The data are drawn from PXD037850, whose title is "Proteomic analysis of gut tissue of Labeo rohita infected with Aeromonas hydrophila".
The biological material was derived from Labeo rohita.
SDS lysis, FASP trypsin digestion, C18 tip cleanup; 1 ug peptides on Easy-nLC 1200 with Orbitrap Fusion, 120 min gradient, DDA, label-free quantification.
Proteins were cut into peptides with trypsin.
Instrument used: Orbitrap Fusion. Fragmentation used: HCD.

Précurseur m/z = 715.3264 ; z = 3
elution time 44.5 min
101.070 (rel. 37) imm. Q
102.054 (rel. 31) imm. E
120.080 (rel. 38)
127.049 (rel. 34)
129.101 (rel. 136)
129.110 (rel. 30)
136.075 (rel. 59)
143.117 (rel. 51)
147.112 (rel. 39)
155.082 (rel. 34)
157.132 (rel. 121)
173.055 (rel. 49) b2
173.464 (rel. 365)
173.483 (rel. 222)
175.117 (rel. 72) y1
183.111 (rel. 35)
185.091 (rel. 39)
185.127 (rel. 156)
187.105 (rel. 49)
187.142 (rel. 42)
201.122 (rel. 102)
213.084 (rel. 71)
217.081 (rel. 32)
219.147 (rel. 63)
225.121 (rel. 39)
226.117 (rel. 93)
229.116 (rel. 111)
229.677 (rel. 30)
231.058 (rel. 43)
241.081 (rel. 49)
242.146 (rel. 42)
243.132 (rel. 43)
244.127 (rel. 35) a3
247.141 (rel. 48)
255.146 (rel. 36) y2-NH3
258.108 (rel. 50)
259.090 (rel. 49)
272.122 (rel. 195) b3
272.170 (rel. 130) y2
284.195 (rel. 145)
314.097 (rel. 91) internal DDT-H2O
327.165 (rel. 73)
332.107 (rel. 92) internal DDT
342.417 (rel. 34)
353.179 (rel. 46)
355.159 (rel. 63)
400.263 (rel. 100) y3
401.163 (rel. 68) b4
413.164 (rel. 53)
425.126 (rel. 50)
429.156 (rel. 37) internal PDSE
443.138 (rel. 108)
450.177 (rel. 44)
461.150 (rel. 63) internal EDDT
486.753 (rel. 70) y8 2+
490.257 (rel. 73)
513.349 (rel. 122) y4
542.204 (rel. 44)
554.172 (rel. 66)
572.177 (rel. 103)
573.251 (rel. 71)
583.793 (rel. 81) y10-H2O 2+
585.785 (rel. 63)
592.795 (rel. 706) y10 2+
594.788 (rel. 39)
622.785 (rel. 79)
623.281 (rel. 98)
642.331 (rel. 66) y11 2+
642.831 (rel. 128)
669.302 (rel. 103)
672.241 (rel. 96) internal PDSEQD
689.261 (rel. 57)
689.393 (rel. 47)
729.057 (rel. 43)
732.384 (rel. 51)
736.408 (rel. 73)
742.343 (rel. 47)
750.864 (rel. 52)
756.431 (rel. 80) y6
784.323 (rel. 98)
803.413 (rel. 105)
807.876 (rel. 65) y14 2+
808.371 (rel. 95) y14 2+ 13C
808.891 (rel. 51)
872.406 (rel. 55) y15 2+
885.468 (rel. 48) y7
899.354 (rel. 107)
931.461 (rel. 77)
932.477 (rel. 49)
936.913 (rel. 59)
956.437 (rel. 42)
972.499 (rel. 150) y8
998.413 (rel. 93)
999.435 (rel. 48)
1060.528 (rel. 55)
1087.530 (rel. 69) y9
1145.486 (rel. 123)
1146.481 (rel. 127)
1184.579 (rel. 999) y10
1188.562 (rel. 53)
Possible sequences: {"GDVEEDDTVPDSEQDIKPR": "99%"}
Mods: none
Chemical formula: C87H138N24O39
Calculated mass: 2142.9553 Da
Explained intensity: 42%
Cleavages seen: 14 of 18
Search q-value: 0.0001
Protein: Transportin-2 (H4Q32_004757, A0ABQ8MZ58)
Position in protein: 417-435
Organism: Labeo rohita